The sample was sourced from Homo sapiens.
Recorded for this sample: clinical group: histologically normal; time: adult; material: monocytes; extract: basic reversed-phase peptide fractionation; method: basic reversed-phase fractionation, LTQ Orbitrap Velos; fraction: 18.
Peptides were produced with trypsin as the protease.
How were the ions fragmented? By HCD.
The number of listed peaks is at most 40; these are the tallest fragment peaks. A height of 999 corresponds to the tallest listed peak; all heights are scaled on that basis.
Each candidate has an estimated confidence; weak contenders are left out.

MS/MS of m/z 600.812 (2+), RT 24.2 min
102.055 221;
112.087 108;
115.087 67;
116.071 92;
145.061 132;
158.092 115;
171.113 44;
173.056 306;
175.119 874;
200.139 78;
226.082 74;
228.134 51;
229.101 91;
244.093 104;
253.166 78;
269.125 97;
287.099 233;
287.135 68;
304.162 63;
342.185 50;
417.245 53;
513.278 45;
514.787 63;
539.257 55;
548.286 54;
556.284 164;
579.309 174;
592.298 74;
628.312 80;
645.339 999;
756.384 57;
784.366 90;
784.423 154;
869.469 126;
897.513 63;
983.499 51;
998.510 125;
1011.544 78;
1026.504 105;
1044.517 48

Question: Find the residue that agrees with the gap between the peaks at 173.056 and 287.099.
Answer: It works out to 114.043, which fits asparagine (N) (residue mass 114.043).

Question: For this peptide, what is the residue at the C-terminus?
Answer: R (arginine).

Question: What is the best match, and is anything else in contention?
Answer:
1) [+43.0058]-ENLRPMIER (almost certain, 99%)

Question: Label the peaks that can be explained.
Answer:
175.12: y1
304.16: y2
417.25: y3
548.29: y4
645.34: y5
514.79: y8(2+)
173.06: b1
287.10: b2
556.28: b4
1026.50: b8
158.09: y1-NH3
287.14: y2-NH3
628.31: y5-NH3
1011.54: y8-NH3
539.26: b4-NH3
145.06: a1
998.51: a8
592.30: p-NH3(2+)
200.14: int(NL-CO)
228.13: int(NL)
229.10: int(PM)
342.19: int(PMI)
102.06: Imm-E
112.09: Imm-R-NH3

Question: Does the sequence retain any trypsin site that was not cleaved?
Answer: No missed sites.

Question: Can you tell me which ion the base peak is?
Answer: The peak at m/z 645.339 is the ion y5, which here means the last 5 residues (PMIER), charge 1+.

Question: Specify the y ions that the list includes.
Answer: y1, y2, y3, y4, y5 and y8.